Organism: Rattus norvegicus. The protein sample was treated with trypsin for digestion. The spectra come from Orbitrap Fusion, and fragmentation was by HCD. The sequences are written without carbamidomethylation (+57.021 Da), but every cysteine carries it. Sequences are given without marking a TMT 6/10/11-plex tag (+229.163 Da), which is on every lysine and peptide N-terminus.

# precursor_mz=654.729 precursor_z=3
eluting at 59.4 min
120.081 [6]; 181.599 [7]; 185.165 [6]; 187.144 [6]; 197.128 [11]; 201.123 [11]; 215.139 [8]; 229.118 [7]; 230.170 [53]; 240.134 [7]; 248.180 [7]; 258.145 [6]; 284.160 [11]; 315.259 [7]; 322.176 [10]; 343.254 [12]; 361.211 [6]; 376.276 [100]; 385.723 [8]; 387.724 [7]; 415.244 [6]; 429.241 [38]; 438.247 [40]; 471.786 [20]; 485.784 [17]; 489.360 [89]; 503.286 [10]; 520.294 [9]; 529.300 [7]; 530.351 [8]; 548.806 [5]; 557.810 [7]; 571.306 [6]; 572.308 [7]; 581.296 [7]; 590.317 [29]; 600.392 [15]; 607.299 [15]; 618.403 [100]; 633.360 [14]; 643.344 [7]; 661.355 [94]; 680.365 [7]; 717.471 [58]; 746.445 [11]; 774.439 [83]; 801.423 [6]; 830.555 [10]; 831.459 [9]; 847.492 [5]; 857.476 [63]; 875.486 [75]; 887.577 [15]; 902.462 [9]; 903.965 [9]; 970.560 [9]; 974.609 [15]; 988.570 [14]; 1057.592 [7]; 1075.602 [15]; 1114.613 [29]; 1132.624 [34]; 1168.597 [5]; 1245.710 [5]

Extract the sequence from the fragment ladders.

The precursor, m/z 654.729 with charge state 3+, has neutral mass 1961.165 Da.

y series read C-terminus first; origin at water plus a proton (19.018):
y1 376.276: +357.258 = K(+229.16)
y2 489.360: +113.084 = L/I
y3 618.403: +129.043 = E
y4 717.471: +99.068 = V
y5 830.555: +113.084 = L/I
y6 887.577: +57.022 = G
y7 974.609: +87.032 = S
End of the y ladder to MH+: 987.56 = a gap that this step does not resolve

b series from the N-terminal end, starting value H+ (1.007):
b1 343.254: +342.247 = L/I with the terminal +229.16
b2 503.286: +160.032 = C(+57.02)
b3 590.317: +87.031 = S
b4 661.355: +71.038 = A
b5 774.439: +113.084 = L/I
b6 875.486: +101.047 = T
b7 988.570: +113.084 = L/I
b8 1075.602: +87.032 = S
b9 1132.624: +57.022 = G
b10 1245.710: +113.086 = L/I

The sequence assigned to this spectrum is LCSALTLSGLVEIK, and its computed mass is 1961.164 Da. Caveat: nothing in these steps tells L from I.

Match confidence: 99%
Assignments: y1 376.276, y2 489.360, y3 618.403, y4 717.471, y5 830.555, y6 887.577, y7 974.609, b1 343.254, b2 503.286, b3 590.317, b4 661.355, b5 774.439, b6 875.486, b7 988.570, b8 1075.602, b9 1132.624, b10 1245.710, y3-H2O 600.392, b3-H2O 572.308, b4-H2O 643.344, b6-H2O 857.476, b7-H2O 970.560, b8-H2O 1057.592, b9-H2O 1114.613, a1 315.259, a4 633.360, a5 746.445, a6 847.492, internal LT-CO 187.144, internal LT-H2O 197.128, internal LS 201.123, internal LT 215.139, internal VE 229.118, internal LSG-H2O 240.134, internal LSG 258.145, whole tag 230.170